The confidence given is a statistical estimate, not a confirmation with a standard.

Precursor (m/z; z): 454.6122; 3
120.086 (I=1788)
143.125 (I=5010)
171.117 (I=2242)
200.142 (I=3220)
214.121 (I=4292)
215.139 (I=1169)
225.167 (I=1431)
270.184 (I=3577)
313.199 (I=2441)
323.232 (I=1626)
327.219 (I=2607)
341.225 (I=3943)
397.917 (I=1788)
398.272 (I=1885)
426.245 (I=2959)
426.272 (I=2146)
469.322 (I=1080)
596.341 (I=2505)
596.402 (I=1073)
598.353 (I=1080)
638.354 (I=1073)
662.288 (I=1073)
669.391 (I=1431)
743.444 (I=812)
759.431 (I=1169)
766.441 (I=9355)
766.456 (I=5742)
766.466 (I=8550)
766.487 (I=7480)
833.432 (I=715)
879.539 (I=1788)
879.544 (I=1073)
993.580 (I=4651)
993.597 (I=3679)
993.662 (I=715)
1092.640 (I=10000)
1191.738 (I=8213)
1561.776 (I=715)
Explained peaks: 171.117 = b2 | 214.121 = internal-VN | 270.184 = b3 | 341.225 = y3 | 397.917 = y11³⁺ | 426.245 = internal-PAEK | 426.272 = internal-LVVN | 469.322 = y4 | 596.341 = y11²⁺ | 596.402 = b6 | 598.353 = y5 | 669.391 = y6 | 766.441 = y7 | 879.539 = y8 | 993.580 = y9 | 1092.640 = y10 | 1191.738 = y11
Best candidate: GLVVNLPAEKPPK (99%)
Mods: none
Elemental formula: C63H108N16O17
Calculated mass: 1360.8078 Da
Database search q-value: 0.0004
Measured neutral mass: 1360.815 Da

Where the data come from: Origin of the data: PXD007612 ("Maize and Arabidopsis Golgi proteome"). Species listed for the study: Arabidopsis thaliana and Zea mays. The study compares the proteomes of ER and Golgi membranes isolated by flotation centrifugation from etiolated maize coleoptiles and young Arabidopsis leaves, focusing on cell wall synthesis enzymes. Maize Golgi membranes were further separated by free-flow electrophoresis into fractions to examine how the proteins are distributed across them. The digesting enzyme was trypsin. Acquisition instrument: TripleTOF 5600.